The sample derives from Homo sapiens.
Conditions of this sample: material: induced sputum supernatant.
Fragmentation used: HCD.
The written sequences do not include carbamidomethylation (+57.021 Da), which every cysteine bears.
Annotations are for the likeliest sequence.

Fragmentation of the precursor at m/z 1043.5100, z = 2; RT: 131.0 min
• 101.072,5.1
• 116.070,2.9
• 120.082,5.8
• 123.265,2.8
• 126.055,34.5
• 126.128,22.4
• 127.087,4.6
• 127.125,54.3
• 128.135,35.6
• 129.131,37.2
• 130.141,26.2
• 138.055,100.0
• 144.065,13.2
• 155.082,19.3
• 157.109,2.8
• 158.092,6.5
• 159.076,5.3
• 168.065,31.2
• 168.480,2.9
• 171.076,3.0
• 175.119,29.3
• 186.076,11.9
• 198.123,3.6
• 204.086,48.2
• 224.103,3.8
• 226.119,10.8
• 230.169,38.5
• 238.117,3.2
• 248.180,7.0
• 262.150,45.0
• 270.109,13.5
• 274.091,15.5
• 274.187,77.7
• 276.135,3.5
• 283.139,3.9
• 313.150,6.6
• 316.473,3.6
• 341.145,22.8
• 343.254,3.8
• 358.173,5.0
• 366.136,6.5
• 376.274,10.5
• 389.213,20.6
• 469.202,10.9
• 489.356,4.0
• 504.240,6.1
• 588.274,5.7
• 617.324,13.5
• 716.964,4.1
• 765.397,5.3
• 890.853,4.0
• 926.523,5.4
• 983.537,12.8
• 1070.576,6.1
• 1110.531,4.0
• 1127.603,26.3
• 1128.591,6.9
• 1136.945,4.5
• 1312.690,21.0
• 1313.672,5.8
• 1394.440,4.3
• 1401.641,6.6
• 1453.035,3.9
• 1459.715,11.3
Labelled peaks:
  101.07 immonium Q
  120.08 immonium F
  157.11 y1-H2O
  158.09 y1-NH3
  159.08 b2
  175.12 y1
  226.12 APG internal
  238.12 b3-H2O
  270.11 PGN[Deamidated] internal
  274.19 y2
  313.15 b4
  341.15 APGN[Deamidated] internal
  389.21 y3
  469.20 PGN[Deamidated]AQ internal
  504.24 y4
  617.32 y5
  926.52 y8
  983.54 y9
  1070.58 y10
  1127.60 y11
  1312.69 y13
Leading candidate: SAPGN[Deamidated]AQFGQGSGPIVLDDVR
Match probability: 80%
Alternative assignments: SAPGNAQ[Deamidated]FGQGSGPIVLDDVR, probability 10%
The doubt is over which residue is modified.
Protein's organism: Homo sapiens